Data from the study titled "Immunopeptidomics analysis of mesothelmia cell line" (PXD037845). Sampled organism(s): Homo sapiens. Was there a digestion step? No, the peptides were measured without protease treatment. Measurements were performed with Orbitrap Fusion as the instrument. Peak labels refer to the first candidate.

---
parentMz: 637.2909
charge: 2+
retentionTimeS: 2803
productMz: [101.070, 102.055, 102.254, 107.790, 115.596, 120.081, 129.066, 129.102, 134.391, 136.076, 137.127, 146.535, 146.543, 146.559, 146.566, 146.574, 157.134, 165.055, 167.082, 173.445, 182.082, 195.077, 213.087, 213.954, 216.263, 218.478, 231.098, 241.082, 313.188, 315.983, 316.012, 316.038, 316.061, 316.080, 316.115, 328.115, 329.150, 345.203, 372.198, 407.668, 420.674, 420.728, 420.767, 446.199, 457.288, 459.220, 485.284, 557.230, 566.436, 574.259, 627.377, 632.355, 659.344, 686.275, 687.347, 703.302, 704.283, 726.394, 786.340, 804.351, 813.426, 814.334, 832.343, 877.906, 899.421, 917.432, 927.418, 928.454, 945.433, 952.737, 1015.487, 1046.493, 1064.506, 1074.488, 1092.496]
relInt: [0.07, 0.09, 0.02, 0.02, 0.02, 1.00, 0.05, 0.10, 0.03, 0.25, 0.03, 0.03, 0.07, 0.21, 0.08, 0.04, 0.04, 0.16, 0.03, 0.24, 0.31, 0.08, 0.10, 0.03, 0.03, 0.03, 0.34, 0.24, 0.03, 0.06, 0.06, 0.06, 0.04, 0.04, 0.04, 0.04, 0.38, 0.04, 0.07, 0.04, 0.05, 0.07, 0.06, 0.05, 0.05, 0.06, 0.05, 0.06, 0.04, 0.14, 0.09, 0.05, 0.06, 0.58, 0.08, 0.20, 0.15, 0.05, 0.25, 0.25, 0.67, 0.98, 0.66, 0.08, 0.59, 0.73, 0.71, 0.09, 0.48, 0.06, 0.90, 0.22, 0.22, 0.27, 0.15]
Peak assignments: 101.070 imm(Q) | 102.055 a1 | 120.081 imm(F) | 136.076 imm(Y) | 182.082 y1 | 231.098 a2 | 241.082 b2-H2O | 328.115 b3-H2O | 329.150 y2 | 372.198 int SRQ | 407.668 b7-H2O++ | 446.199 int SDSR | 485.284 int SRQI | 686.275 b6-H2O | 704.283 b6 | 726.394 y5 | 804.351 a7 | 813.426 y6 | 814.334 b7-H2O | 832.343 b7 | 917.432 a8 | 927.418 b8-H2O | 928.454 y7 | 945.433 b8 | 1015.487 y8 | 1064.506 a9 | 1074.488 b9-H2O | 1092.496 b9
Candidates, best first: {"EESDSRQIFY": "confident, 99%"}
Formula: C55H80N14O21
Share of listed intensity explained: 71%
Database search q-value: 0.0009